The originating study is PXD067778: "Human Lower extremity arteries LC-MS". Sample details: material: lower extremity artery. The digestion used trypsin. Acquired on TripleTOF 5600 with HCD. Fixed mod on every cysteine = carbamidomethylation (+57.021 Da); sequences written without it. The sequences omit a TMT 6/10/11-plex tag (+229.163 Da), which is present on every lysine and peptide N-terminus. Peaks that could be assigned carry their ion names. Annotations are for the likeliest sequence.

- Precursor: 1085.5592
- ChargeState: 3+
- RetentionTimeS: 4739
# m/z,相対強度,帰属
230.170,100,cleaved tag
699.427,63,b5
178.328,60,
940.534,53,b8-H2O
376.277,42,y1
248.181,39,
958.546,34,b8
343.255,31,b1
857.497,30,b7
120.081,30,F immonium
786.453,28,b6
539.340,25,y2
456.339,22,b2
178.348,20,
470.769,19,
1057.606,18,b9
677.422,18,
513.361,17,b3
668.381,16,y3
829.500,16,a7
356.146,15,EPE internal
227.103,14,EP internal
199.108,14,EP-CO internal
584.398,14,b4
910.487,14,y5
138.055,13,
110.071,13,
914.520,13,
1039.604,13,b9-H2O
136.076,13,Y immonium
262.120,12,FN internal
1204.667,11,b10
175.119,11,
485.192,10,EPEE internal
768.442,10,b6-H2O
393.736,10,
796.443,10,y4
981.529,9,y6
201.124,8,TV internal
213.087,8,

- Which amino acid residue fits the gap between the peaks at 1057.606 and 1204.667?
  The gap amounts to 147.061; the matching residue is phenylalanine (F) at residue mass 147.068.

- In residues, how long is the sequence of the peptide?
  25 residues.

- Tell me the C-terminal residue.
  Lysine, written K.

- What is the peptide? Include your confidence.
  LLGADSATVFNIQEPEEETANQEYK
ID confidence: 99%

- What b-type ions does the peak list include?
  b1, b2, b3, b4, b5, b6, b7, b8, b9 and b10.

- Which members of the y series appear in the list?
  y1, y2, y3, y4, y5 and y6.

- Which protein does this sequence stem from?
  Palladin (PALLD, Q8WX93), residues 936 to 960.

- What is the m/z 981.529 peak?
  What appears at m/z 981.529 is y6, namely the last 6 residues (ANQEYK), charge 1+.